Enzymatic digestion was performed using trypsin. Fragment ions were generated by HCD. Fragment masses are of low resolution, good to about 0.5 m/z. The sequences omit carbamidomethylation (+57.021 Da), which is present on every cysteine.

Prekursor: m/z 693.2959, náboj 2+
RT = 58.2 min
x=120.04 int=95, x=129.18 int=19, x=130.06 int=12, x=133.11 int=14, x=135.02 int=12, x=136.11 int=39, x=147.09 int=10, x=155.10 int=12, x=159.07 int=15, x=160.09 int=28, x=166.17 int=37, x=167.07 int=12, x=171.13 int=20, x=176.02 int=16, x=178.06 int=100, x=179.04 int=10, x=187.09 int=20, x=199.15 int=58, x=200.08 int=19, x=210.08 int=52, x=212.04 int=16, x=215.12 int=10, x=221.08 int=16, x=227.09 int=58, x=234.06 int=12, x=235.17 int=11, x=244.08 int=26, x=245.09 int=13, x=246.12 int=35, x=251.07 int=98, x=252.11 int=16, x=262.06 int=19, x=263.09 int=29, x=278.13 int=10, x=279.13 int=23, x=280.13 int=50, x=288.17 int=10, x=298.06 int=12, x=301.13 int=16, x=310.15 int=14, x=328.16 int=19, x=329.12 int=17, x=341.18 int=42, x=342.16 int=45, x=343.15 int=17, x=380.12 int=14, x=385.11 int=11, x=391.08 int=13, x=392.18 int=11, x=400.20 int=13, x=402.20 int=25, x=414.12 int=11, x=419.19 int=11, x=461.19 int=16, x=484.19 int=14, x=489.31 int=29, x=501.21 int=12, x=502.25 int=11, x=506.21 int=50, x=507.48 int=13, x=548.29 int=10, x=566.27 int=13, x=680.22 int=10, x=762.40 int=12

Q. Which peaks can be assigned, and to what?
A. 166.17 [y1 +F], 280.13 [y2 +N], 506.21 [y4 +PE], 279.13 [b2 +DY], 380.12 [b3 +T], 566.27 [b5 +GE], 680.22 [b6 +N], 263.09 [y2-17], 419.19 [b4-18], 548.29 [b5-18], 762.40 [b7-17], 251.07 [a2], 120.04 [F immonium], 136.11 [Y immonium]

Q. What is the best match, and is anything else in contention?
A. DYTGENVTPENF (confidence 99%)

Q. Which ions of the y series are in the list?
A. y1, y2 and y4.

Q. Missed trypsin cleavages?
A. Zero.

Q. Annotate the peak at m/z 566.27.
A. m/z 566.27 corresponds to b5, i.e. the first 5 residues (DYTGE), charge 1+.